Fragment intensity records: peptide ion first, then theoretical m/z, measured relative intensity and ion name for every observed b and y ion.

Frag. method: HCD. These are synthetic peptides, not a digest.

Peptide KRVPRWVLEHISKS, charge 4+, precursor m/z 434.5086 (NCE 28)
582.854 | 999 = b9^2
434.261 | 835 = y4
651.383 | 610 = b10^2
434.591 | 408 = b10^3
106.050 | 292 = y1
543.995 | 250 = b13^3
501.297 | 202 = b12^3
321.177 | 170 = y3
707.925 | 163 = b11^2
286.164 | 156 = y5^2
518.332 | 133 = b8^2
234.145 | 99 = y2
472.286 | 68 = b11^3
461.790 | 46 = b7^2
319.216 | 42 = b5^2
217.634 | 35 = y4^2

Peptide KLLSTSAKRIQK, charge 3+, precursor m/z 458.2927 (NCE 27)
622.888 | 999 = y11^2
566.346 | 822 = y10^2
509.804 | 210 = y9^2
613.883 | 146 = b11^2
1018.600 | 40 = y9
672.452 | 36 = y5
242.186 | 34 = b2
147.113 | 33 = y1
830.521 | 33 = y7
466.288 | 31 = y8^2
544.357 | 27 = y4
743.489 | 20 = y6
415.764 | 18 = y7^2
931.568 | 15 = y8
355.270 | 15 = b3
493.311 | 14 = b9^2
372.248 | 12 = y6^2
630.382 | 11 = b6
442.302 | 10 = b4

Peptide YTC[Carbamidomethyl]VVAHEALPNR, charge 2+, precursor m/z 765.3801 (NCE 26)
907.474 | 999 = y8
836.437 | 922 = y7
386.215 | 866 = y3
1006.543 | 864 = y9
633.325 | 699 = y11^2
683.848 | 480 = y12^2
699.378 | 443 = y6
524.217 | 325 = b4
1144.546 | 308 = b10
570.336 | 304 = y5
175.119 | 279 = y1
960.424 | 273 = b8
425.149 | 253 = b3
1105.611 | 218 = y10
1265.642 | 216 = y11
623.286 | 204 = b5
831.382 | 201 = b7
499.299 | 194 = y4
1031.462 | 174 = b9

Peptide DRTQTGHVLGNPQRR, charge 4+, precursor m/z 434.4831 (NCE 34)
470.278 | 999 = y8^2
420.744 | 962 = y7^2
398.688 | 378 = b7^2
359.541 | 297 = y9^3
659.311 | 263 = b6
364.202 | 172 = y6^2
538.807 | 163 = y9^2
175.119 | 123 = y1
567.318 | 100 = y10^2
448.223 | 92 = b8^2
501.242 | 79 = b4
412.230 | 59 = y11^3
378.548 | 55 = y10^3
278.669 | 53 = y4^2
796.370 | 45 = b7
617.842 | 42 = y11^2
426.218 | 41 = b12^3
373.183 | 27 = b3
602.289 | 26 = b5
272.135 | 24 = b2
504.765 | 24 = b9^2
533.275 | 24 = b10^2
590.297 | 22 = b11^2
488.599 | 19 = y13^3
301.648 | 18 = b5^2
556.331 | 15 = y4
520.938 | 13 = b14^3
335.691 | 11 = y5^2
251.124 | 10 = b4^2
331.220 | 10 = y2
727.396 | 8 = y6
459.279 | 6 = y3
330.159 | 6 = b6^2
840.480 | 4 = y7
454.916 | 4 = y12^3
732.395 | 4 = y13^2
681.871 | 3 = y12^2
166.114 | 3 = y2^2
313.854 | 2 = y8^3
266.128 | 2 = b7^3

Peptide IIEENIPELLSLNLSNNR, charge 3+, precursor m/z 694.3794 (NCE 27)
717.364 | 999 = y6
490.237 | 863 = y4
917.480 | 746 = y8
712.388 | 701 = b6
603.321 | 419 = y5
685.375 | 411 = y12^2
938.483 | 361 = b8
1051.567 | 338 = b9
830.448 | 313 = y7
599.304 | 304 = b5
227.175 | 282 = b2
1030.564 | 179 = y9
403.205 | 160 = y3
1369.743 | 155 = y12
175.119 | 83 = y1
356.218 | 73 = b3
1164.651 | 70 = b10
289.162 | 67 = y2
1251.683 | 57 = b11
459.244 | 48 = y8^2
415.728 | 46 = y7^2
1143.648 | 38 = y10
515.786 | 38 = y9^2
485.261 | 37 = b4
809.440 | 29 = b7
359.186 | 14 = y6^2